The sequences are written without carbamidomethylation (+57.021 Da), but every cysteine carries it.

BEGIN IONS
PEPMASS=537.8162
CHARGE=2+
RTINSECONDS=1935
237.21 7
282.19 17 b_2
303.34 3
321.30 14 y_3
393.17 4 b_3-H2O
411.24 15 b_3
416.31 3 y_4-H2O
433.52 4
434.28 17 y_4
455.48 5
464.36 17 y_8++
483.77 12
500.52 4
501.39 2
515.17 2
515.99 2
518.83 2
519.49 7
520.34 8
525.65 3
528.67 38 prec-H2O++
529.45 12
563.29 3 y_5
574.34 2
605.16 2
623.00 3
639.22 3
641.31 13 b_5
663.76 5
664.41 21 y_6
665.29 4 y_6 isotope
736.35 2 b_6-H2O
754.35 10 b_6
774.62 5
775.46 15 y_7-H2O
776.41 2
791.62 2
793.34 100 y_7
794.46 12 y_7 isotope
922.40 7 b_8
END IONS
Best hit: FK[Label:13C(6)]ETELPAK[Label:13C(6)]
P(correct): 99%
Mods: a heavy SILAC label on K2 and a heavy SILAC label on K9; Theoretical neutral mass: 1073.6160 Da; Intensity explained: 76%; Backbone bonds with an ion: 7 of 8; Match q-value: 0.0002; Protein match: Plectin (Plec, Q9QXS1); Location: 472-480; Protein's organism: Mus musculus; Neutral mass: 1073.618 Da; Order not fixed by the main ion series: P7-A8

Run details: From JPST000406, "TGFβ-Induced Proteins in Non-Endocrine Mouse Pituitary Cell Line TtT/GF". The sample was prepared from Mus musculus. Conditions of this sample: strain: TtT/GF; material: cultured cells; silac mix: vehicle (light) and TGFβ (heavy); fraction: fraction 10. The digest was prepared with trypsin. The mass spectrometer was LTQ Orbitrap. Fragment m/z values are accurate only to about 0.5.